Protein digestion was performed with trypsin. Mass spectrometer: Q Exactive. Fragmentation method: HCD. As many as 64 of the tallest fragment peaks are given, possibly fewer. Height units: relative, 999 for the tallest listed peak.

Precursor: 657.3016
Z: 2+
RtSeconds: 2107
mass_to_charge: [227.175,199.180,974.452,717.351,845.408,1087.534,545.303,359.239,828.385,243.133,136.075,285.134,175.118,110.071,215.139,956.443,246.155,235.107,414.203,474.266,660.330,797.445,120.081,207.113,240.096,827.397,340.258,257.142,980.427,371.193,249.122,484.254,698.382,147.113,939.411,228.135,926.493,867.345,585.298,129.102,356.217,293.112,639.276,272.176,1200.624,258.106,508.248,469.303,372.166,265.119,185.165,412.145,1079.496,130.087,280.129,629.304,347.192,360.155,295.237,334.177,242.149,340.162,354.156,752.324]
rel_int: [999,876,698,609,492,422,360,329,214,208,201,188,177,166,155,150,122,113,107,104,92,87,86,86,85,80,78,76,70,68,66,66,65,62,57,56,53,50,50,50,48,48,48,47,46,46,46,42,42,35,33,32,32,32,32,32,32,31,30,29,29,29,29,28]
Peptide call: AYVLDEDGEFR
Reliability: 0.65
Runners-up: none of these [0.35]
Measured neutral mass: 1312.589 Da
Assigned peaks: y1 175.12, y4 508.25, y6 752.32, y7 867.35, y8 980.43, y9 1079.50, b2 235.11, b3 334.18, a2 207.11, imm F 120.08, imm Y 136.08